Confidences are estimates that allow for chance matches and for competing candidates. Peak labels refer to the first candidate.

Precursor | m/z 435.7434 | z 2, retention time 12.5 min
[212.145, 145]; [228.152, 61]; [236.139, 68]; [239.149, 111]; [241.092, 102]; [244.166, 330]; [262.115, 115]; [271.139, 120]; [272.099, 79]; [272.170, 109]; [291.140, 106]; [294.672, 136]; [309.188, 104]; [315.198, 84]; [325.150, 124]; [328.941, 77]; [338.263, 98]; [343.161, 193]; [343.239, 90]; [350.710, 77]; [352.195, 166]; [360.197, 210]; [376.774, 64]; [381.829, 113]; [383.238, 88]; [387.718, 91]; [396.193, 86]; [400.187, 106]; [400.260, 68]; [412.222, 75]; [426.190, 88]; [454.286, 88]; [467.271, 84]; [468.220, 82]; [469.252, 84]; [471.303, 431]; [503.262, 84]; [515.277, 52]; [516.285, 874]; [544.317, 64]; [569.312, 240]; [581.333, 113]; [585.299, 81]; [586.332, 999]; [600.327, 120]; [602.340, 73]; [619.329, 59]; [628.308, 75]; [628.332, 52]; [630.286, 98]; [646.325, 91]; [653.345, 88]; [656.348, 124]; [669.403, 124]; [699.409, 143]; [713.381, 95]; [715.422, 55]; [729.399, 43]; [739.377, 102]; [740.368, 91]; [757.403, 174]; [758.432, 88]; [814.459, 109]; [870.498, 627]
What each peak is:
272.170 y2 +PR
400.260 y3 +K
471.303 y4 +A
586.332 y5 +D
699.409 y6 +L
400.187 b5
383.238 y3-17
454.286 y4-17
569.312 y5-17
343.161 internal GGLD
Assignment: GGGLDAKPR, confident
Modifications: none
Explained intensity: 27%
Backbone bonds with an ion: 5 of 8
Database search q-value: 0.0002
Source protein: Exopolyphosphatase GppA (CCNA_01686, A0A0H3C8J7)
Location: 171-179
Protein's organism: Caulobacter vibrioides

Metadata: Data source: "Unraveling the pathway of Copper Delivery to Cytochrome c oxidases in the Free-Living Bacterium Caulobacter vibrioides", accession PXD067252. Material from Caulobacter vibrioides NA1000 was analysed. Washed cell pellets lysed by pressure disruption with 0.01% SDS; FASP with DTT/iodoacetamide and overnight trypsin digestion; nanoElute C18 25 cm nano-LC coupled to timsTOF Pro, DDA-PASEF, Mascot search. The sample: strain: NA1000; material: whole cells. Peptides were generated by digestion with trypsin. What were the spectra measured on? timsTOF Pro.